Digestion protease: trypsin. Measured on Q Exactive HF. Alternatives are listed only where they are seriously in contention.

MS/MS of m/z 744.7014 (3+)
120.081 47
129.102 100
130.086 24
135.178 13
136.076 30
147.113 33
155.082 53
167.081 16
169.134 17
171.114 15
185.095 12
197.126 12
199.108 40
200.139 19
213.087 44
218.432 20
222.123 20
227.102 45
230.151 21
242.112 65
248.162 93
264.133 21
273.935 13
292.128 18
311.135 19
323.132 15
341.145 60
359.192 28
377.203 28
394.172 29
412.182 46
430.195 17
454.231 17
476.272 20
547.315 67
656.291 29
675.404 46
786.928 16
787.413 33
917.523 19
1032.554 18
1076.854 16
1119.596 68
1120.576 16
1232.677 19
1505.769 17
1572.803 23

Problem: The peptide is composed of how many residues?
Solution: Peptide length = 21 residues.

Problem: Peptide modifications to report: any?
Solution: Yes. Modification entry: acetylation on the N-terminus.

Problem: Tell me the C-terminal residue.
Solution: K, that is, lysine.

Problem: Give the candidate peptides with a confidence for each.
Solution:
#1 [+42.0106]-STPGSSTPENLSDELKAVETK (99%)

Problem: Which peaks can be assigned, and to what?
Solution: y1 at 147.113; y2 at 248.162; y3 at 377.203; y4 at 476.272; y5 at 547.315; y6 at 675.404; y8 at 917.523; y9 at 1032.554; y10 at 1119.596; y11 at 1232.677; y14 at 1572.803; y1-H2O at 129.102; y1-NH3 at 130.086; y2-H2O at 230.151; y3-H2O at 359.192; b2-H2O at 213.087; internal-PGS at 242.112; internal-PEN at 341.145; internal-NLSD at 430.195; internal-PENL at 454.231; internal-PENLSD at 656.291

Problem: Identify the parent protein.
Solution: Mitochondrial carnitine:acyl carnitine carrier, putative (NFIA_059990, A1DPC2, Neosartorya fischeri), residues 2 to 22.